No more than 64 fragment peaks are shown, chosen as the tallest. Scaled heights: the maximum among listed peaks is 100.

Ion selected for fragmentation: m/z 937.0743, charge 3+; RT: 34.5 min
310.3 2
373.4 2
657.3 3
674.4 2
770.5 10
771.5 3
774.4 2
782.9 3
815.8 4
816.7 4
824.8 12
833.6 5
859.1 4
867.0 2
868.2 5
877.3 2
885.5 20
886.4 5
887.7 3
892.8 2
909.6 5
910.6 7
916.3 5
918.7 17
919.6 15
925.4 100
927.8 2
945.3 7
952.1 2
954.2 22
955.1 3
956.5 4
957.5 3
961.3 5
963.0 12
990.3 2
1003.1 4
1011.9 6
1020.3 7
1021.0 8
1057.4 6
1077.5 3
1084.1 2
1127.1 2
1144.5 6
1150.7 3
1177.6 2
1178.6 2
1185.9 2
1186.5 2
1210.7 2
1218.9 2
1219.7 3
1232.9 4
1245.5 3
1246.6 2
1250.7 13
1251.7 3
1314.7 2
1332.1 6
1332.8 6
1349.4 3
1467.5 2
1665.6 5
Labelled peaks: y2 at 310.3, y6 at 770.5, y6 13C at 771.5, b17++ at 782.9, b18-H2O++ or b18-NH3++ at 824.8, b18++ at 833.6, y16++ at 867.0, y7 at 885.5, y7 13C at 886.4, y17++ at 910.6, b20-H2O++ at 918.7, b21-H2O++ at 954.2, y8 at 956.5, y8 13C at 957.5, b21++ at 963.0, b11 at 990.3, y9 at 1057.4, b12 at 1077.5, y22++ at 1127.1, y10 at 1144.5, b24++ at 1150.7, b13 at 1178.6, y11 at 1245.5, y11 13C at 1246.6, b26++ at 1250.7, b27++ at 1332.1, b18 at 1665.6
Call: SGNNPSSSGTTSTGNNTTSTADPYAEYK (0.99)
Elemental formula: C113H173N33O51
Error: +1.9 ppm
Bond coverage: 13 of 27
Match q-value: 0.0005
Protein match: Uncharacterized protein (SAMN02745229_02558, A0A1M5ZQ71)
Residues: 40-67
Protein's organism: Butyrivibrio fibrisolvens
Observed mass: 2808.201 Da
Order not shown by the fragments: S1-S6, S7-T11, G14-T17, P23-Y24, A25-E26

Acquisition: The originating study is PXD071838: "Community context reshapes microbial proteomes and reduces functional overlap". The digest was prepared with trypsin. The technique used to fragment the peptides was CID. MS2 resolution: low (0.5 m/z tolerance).